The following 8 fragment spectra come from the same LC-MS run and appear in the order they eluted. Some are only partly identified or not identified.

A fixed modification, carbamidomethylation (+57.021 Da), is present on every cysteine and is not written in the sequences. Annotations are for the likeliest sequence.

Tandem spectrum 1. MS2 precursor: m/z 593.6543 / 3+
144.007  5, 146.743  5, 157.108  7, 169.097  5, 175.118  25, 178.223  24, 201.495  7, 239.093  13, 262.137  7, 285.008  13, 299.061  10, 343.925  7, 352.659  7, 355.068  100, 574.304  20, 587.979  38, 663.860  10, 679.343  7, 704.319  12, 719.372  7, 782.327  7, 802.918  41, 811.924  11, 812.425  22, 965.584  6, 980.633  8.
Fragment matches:
157.11  y1-H2O
175.12  y1
352.66  y5++
587.98  precursor-NH3+++
704.32  y5
719.37  y12-NH3++
802.92  b14++
811.92  y14++
812.43  y14++ 13C
Rank 1: RPAEVIPVGRPWMDR
Match confidence: 60%

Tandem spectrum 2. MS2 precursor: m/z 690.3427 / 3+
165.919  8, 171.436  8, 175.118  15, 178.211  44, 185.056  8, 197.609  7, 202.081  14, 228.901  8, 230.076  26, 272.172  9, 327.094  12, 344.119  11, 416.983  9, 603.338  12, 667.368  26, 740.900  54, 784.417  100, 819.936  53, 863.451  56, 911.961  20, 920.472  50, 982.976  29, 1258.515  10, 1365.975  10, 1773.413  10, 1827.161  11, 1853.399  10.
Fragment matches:
175.12  y1
202.08  a2
230.08  b2
327.09  b3-NH3
344.12  b3
603.34  y10++
667.37  y11++
740.90  y12++
784.42  y13++
819.94  y14++
863.45  y15++
911.96  y16-NH3++
920.47  y16++
Rank 1: NDNSASFQLTSALNRFQR
Match confidence: 90%

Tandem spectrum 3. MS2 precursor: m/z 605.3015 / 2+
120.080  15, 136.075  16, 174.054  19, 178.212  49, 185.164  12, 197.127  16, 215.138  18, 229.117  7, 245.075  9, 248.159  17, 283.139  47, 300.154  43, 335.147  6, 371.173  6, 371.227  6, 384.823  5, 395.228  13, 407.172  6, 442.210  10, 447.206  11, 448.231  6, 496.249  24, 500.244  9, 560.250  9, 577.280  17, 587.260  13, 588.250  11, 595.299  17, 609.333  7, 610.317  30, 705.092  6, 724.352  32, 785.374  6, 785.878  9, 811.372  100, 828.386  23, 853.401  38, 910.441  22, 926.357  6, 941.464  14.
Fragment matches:
120.08  Imm-F
300.15  b3
335.15  y2
447.21  y7-NH3++
448.23  y3
595.30  y4
811.37  y6
910.44  y7
Rank 1: ADLVSEFICR
Match confidence: 99%

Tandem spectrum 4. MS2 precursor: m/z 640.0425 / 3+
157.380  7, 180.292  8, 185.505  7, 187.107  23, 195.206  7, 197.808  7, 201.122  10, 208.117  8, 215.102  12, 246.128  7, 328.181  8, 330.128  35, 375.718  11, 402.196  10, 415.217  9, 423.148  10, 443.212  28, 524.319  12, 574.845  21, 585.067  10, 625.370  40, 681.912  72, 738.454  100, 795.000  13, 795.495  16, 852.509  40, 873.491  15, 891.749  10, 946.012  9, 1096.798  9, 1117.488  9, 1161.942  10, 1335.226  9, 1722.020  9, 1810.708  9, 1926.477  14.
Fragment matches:
187.11  a2
215.10  b2
330.13  b3
375.72  y7++
415.22  a4
443.21  b4
524.32  y10++
574.85  y11++
625.37  y12++
681.91  y13++
738.45  y14++
795.00  y15++
795.50  y15++ 13C
852.51  y16++
Rank 1: DVDIIITTALIPGRPAPR
Match confidence: 90%

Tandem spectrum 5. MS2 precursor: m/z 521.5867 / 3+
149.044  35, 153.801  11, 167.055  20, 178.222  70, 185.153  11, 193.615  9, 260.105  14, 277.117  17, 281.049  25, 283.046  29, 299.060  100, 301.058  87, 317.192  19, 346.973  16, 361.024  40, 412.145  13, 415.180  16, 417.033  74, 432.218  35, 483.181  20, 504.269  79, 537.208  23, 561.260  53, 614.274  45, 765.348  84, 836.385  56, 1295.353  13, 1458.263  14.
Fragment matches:
317.19  y3
415.18  int ADDL
432.22  y4
483.18  b6-H2O
561.26  y5
614.27  b7
765.35  y7
836.39  y8
Rank 1: AGAADDLIAGFEDAAR
Match confidence: 90%

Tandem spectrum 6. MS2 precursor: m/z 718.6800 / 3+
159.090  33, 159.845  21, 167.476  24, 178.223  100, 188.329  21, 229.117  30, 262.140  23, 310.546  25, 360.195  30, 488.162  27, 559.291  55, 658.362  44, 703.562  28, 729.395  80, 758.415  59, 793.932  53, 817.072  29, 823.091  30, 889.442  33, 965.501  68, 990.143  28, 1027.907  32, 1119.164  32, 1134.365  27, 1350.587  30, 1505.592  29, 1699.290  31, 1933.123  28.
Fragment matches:
159.09  Imm-W
229.12  b2
360.20  y3
559.29  y5
658.36  y6
729.40  y7
Rank 1: LDIAYDGTDFAGWAVQAGQR
Match confidence: 90%

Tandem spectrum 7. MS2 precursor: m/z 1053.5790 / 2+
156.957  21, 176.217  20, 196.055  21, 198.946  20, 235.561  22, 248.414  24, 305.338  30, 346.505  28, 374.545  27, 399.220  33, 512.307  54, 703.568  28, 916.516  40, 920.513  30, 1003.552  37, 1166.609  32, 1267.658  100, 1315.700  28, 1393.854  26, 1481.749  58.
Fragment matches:
399.22  b4
512.31  b5
916.52  y9
1003.55  y10
1166.61  y11
1267.66  y12
1481.75  y14
Rank 1: LGLDLIDVTYSGATTAQVLR
Match confidence: 90%

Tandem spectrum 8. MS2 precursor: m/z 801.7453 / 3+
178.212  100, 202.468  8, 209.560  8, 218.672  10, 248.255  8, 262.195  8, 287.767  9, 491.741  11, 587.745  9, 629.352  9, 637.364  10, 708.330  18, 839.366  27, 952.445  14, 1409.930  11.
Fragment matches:
629.35  b6
637.36  int PINALQ
708.33  y6
839.37  y7
952.45  y8
Rank 1: VSVTEIDPINALQALMDGFDVR
Match confidence: 60%

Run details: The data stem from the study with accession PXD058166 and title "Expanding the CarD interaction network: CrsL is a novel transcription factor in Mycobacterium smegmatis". The sample analysed here came from Mycolicibacterium smegmatis. The digestion used trypsin. Which instrument and fragmentation? Orbitrap Fusion Lumos and HCD.